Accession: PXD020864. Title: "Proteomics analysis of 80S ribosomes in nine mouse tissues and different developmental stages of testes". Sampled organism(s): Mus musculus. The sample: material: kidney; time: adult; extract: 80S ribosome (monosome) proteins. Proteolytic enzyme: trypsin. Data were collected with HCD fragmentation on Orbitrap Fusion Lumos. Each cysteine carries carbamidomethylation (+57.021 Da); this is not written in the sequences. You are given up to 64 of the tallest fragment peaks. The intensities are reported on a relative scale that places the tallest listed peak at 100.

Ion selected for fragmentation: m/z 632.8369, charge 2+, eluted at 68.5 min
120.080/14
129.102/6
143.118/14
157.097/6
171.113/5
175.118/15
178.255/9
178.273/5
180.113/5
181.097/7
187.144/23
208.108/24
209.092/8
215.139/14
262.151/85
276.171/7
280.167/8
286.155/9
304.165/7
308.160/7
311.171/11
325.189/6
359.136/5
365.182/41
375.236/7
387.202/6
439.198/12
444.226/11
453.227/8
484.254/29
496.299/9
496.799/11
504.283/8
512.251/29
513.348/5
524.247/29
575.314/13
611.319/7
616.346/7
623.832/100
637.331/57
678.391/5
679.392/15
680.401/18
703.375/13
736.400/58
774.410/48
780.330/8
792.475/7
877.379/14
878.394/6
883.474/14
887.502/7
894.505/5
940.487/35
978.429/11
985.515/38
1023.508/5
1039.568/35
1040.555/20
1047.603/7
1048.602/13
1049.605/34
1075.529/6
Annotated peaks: 623.832 [parent-H2O++]; 262.151 [y2+]; 736.400 [y6+]; 637.331 [y5+]; 365.182 [b4-NH3+]; 985.515 [b9-H2O+]; 940.487 [y8+]; 1039.568 [y9+]; 512.251 [b5-NH3+]; 524.247 [y4+]; 208.108 [b2-H2O+]; 175.118 [y1+]; 883.474 [y7+]; 120.080 [F immonium]; 209.092 [b2-NH3+]; 304.165 [int VGF]; 308.160 [b3-NH3+]; 611.319 [b6-NH3+]; 129.102 [int VG-CO]; 325.189 [b3+]; 157.097 [int VG]
Matches: {"QPVGFVIFDSR": "99%"}
PTMs: none
Calculated mass: 1263.6612 Da
Intensity explained: 56%
Bonds covered: 8 of 10
From protein: RNA-binding protein with multiple splicing 2 (Rbpms2, Q8VC52)
Protein positions: 62-72
Neutral mass: 1263.659 Da
Order not shown by the fragments: Q1-P2, F8-D9